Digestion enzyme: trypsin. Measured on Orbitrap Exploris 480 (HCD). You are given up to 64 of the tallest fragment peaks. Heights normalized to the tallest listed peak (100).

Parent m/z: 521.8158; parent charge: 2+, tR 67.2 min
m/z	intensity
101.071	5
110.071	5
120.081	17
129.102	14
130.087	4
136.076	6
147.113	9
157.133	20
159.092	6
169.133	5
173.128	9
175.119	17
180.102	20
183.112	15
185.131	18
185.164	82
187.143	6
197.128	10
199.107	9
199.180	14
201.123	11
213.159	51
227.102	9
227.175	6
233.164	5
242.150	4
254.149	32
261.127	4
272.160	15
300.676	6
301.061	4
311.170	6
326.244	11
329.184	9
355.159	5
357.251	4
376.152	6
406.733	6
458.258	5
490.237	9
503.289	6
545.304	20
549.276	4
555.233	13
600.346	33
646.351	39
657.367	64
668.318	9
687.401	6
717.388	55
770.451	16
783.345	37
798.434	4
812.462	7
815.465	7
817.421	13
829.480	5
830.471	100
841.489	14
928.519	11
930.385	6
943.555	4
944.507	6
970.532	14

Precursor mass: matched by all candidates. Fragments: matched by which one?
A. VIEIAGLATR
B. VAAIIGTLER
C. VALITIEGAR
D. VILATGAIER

Option D: VILATGAIER. In terms of matched b and y ions, the counts are 4 for A, 3 for B, 4 for C and 8 for D.

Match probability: 99%
Fragment ions: y1 = 175.12, a2 = 185.16, b2 = 213.16, internal GAI = 242.15, b3 = 326.24, y8-18^2 = 406.73, y5 = 545.30, y6 = 646.35, y7 = 717.39, y8-18 = 812.46, y8 = 830.47, y9 = 943.56
Likely also present: ISALGPGGLTR [z=2] - b2 = 201.12, b3 = 272.16, y5 = 503.29, y6 = 600.35, y7 = 657.37, y8 = 770.45, y9 = 841.49, y10 = 928.52